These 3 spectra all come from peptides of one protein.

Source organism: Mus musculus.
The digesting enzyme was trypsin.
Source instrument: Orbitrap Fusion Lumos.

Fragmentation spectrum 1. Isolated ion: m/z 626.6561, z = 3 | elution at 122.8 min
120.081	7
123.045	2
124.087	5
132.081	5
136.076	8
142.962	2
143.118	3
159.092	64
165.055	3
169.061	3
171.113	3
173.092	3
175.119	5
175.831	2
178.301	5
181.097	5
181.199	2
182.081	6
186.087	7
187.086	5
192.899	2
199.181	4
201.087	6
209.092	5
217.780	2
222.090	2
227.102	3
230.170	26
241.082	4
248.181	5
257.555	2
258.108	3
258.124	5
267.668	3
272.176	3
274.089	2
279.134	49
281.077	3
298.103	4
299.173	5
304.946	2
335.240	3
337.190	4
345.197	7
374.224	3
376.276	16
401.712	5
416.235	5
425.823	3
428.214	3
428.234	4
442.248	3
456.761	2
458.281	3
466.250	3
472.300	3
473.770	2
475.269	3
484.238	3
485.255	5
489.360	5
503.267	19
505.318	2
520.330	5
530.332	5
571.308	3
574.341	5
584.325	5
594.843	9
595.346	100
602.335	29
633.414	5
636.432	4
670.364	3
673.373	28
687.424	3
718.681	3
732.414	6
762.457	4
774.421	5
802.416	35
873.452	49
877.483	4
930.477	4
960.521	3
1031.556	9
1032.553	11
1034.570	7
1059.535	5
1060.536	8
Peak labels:
y1+ +Y	182.081
y2+ +P	279.134
b1+ +[+229.1629]-D	345.197
b2+ +A	416.235
b3+ +S	503.267
b4+ +V	602.335
b5+ +A	673.373
b6+ +E	802.416
b7+ +A	873.452
b8+ +W	1059.535
b3-H2O+	485.255
b4-H2O+	584.325
a3+	475.269
a4+	574.341
a6+	774.421
int VA-CO	143.118
int VA	171.113
int AE-CO	173.092
int GQ	186.087
int AE	201.087
int EP-H2O	209.092
int EP	227.102
int QE	258.108
int AW	258.124
int LGQ	299.173
int LGQE	428.214
immonium Y	136.076
immonium W	159.092
intact tag	230.170
Assignment: [+229.1629]-DASVAEAWLLGQEPY (prob. 99%)

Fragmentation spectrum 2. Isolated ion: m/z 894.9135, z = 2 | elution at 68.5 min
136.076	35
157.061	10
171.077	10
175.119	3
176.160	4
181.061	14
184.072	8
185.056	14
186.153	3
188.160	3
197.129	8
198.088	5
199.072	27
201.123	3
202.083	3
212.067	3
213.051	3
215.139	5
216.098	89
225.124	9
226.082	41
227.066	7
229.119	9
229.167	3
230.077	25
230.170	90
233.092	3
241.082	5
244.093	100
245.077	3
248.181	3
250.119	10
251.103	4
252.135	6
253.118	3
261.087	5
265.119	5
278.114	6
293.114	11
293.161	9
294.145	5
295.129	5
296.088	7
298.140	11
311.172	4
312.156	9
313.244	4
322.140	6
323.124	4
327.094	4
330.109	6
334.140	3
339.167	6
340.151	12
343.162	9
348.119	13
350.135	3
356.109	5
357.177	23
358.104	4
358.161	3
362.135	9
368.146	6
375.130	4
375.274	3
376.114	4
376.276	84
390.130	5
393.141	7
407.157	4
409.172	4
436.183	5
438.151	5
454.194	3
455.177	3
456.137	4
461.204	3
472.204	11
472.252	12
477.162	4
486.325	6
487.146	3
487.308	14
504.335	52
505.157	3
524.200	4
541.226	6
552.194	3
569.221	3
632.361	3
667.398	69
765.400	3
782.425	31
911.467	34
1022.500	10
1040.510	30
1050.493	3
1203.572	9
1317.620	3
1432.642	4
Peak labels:
y1+ +K[+229.1629]	376.276
y2+ +Q	504.335
y3+ +Y	667.398
y4+ +D	782.425
y5+ +E	911.467
y6+ +E	1040.510
y7+ +Y	1203.572
y8+ +N	1317.620
y9+ +D	1432.642
b2+ +NE	244.093
b3+ +I	357.177
b4+ +D	472.204
y2-H2O+	486.325
y2-NH3+	487.308
y4-NH3+	765.400
y6-H2O+	1022.500
b2-H2O+	226.082
b2-NH3+	227.066
b3-H2O+	339.167
b3-NH3+	340.151
b4-H2O+	454.194
b4-NH3+	455.177
b5-NH3+	569.221
a2+	216.098
int ID-CO	201.123
int DN-CO	202.083
int ID	229.119
int DN	230.077
int ED	245.077
int NY-CO	250.119
int YE-CO	265.119
int NY	278.114
int YE	293.114
int IDN	343.162
int EID	358.161
int DNY	393.141
int NYE	407.157
immonium Y	136.076
intact tag	230.170
Assignment: NEIDNYEEDYQK[+229.1629] (prob. 99%)

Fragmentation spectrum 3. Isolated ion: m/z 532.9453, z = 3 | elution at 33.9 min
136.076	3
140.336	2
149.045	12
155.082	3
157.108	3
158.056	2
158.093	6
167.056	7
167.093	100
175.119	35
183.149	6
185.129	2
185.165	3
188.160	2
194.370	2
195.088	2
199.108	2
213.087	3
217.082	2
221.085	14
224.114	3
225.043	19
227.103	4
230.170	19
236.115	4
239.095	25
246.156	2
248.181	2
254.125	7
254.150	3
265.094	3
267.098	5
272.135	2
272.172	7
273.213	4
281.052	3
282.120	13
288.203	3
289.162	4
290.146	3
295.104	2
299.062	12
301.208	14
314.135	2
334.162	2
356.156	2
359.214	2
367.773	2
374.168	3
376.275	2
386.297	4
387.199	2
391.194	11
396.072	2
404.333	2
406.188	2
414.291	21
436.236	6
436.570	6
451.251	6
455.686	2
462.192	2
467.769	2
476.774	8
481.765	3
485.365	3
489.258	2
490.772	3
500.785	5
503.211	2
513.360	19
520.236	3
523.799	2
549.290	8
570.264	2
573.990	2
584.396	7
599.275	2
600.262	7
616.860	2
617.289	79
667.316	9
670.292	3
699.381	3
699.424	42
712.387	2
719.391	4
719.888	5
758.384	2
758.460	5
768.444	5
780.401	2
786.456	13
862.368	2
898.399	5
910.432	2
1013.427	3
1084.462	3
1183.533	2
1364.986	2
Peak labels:
y1+ +R	175.119
y3+ +SE	391.194
y4+ +E	520.236
y5+ +P	617.289
y6++ +H[+57.0215]	406.188
y7+ +S	898.399
y8+ +D	1013.427
y9+ +A	1084.462
y10+ +V	1183.533
b1+ +[+229.1629]-A	301.208
b2+ +L	414.291
b3+ +V	513.360
b4+ +A	584.396
b5+ +D	699.424
b6+ +S	786.456
b7++ +H[+57.0215]	490.772
y1-H2O+	157.108
y1-NH3+	158.093
y3-NH3+	374.168
y4-NH3+	503.211
y5-H2O+	599.275
y5-NH3+	600.262
b6-H2O+	768.444
b7-H2O++	481.765
a1+	273.213
a2+	386.297
a3+	485.365
a6+	758.460
int PE-CO	199.108
int ES	217.082
int PE	227.103
int SH[+57.0215]-CO	254.125
int SH[+57.0215]	282.120
int PES	314.135
intact tag	230.170
Assignment: [+229.1629]-ALVADSH[+57.0215]PESER (prob. 90%)

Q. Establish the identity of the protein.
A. Spectrin beta chain, non-erythrocytic 1 (Sptbn1, Q62261).